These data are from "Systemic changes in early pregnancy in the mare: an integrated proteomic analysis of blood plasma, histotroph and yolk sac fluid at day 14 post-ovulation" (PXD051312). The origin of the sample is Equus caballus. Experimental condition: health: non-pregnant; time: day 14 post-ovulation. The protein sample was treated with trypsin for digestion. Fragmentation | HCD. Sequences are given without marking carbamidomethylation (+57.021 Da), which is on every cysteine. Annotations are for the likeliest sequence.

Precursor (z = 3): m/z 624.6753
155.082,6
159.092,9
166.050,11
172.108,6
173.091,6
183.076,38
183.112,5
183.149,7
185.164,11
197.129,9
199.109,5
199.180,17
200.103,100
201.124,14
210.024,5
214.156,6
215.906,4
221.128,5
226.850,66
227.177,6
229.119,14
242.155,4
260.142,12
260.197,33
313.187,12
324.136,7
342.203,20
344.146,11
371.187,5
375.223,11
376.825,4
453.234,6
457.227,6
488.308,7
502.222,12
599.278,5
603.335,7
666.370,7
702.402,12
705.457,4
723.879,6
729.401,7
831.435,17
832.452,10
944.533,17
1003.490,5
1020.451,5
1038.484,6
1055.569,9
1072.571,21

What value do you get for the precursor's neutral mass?
The expression (m/z − 1.00728) × 3 evaluates to 1871.004 Da.

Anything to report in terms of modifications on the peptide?
None to report.

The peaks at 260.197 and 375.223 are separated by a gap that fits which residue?
They sit 115.026 apart, and that matches aspartate (D) (residue mass 115.027).

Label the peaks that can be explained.
260.197 [y2 +IK], 375.223 [y3 +D], 488.308 [y4 +I], 603.335 [y5 +D], 702.402 [y6 +V], 944.533 [y8 +LE], 666.370 [y11++ +MKQ], 723.879 [y12++ +D], 200.103 [b2 +AQ], 313.187 [b3 +L], 1055.569 [y9-NH3], 183.076 [b2-NH3], 172.108 [a2], 199.180 [internal LI-CO], 201.124 [internal ID-CO], 227.177 [internal LI], 229.119 [internal ID], 260.142 [internal MK], 342.203 [internal LID], 344.146 [internal EVD], 457.227 [internal LEVD]

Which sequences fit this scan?
AQLIDMKQLEVDIDIK (99%)

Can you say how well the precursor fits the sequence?
Calculation gives m/z 624.6764, hence an error of -1.8 ppm.

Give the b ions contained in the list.
b2 and b3.

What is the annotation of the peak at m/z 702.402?
At m/z 702.402 the ion is y6, which denotes the last 6 residues (VDIDIK), charge 1+.

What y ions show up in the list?
y2, y3, y4, y5, y6, y8, y11 and y12.